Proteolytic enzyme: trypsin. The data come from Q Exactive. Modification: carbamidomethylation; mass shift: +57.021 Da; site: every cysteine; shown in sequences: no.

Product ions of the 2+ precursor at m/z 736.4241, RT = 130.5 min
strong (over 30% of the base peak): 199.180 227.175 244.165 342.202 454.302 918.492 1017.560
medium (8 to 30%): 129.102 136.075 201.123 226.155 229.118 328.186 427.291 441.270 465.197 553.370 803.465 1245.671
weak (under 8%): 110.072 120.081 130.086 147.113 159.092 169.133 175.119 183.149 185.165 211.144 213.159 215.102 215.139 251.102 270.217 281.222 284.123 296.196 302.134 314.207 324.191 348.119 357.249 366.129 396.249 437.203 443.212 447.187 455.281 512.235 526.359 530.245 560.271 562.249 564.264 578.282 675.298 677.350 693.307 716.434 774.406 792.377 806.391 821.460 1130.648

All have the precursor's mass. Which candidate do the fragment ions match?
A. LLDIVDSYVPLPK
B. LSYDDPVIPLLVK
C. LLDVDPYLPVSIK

Option A, LLDIVDSYVPLPK. b and y ions that find a matching peak: 14 for A, 2 for B and 6 for C.

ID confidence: almost certain
What each peak is: 147.113: y1, 244.165: y2, 357.249: y3, 454.302: y4, 553.370: y5, 716.434: y6, 803.465: y7, 918.492: y8, 1017.560: y9, 1130.648: y10, 1245.671: y11, 227.175: b2, 342.202: b3, 455.281: b4, 129.102: y1-H2O, 130.086: y1-NH3, 226.155: y2-H2O, 324.191: b3-H2O, 199.180: a2, 314.207: a3, 427.291: a4, 183.149: PL-CO internal, 185.165: IV-CO internal, 201.123: LD-CO internal, 211.144: PL internal, 213.159: IV internal, 215.102: VD internal, 229.118: LD internal, 251.102: SY internal, 284.123: VDS-H2O internal, 302.134: VDS internal, 328.186: DIV internal, 348.119: DSY-H2O internal, 366.129: DSY internal, 441.270: LDIV internal, 443.212: DIVD internal, 465.197: VDSY internal, 136.075: immonium Y